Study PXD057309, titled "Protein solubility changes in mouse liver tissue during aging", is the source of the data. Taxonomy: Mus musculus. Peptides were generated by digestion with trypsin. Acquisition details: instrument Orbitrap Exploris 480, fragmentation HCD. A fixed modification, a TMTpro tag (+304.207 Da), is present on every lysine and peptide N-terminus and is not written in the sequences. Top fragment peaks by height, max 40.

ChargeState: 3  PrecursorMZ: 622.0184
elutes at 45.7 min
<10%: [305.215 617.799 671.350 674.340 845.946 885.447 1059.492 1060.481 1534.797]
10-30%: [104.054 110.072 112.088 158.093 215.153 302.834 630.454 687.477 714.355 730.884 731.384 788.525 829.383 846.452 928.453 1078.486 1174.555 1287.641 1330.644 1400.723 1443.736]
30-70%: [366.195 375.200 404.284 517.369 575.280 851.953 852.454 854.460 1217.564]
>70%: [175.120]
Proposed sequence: VLIGTMVDRAEAER (very strong)
PTMs: only the fixed ones
Formula: C73[13C]7H139N21[15N]2O25S
Calculated mass: 1863.0209 Da
Matched intensity: 66%
Backbone bonds with an ion: 9 of 13
Organism: Mus musculus
Precursor neutral mass: 1863.033 Da
Fragment annotation: 104.05 -> immonium M; 112.09 -> immonium R-17; 158.09 -> y1-17; 175.12 -> y1; 305.22 -> tag ion; 366.20 -> y6(2+); 375.20 -> y3; 404.28 -> b1; 517.37 -> b2; 575.28 -> y5; 617.80 -> y11(2+); 630.45 -> b3; 674.34 -> y12(2+); 687.48 -> b4; 714.36 -> y6-17; 730.88 -> y13(2+); 731.38 -> y6; 788.53 -> b5; 829.38 -> y7-17; 928.45 -> y8-17; 1059.49 -> y9-17; 1217.56 -> y11-17; 1330.64 -> y12-17; 1443.74 -> y13-17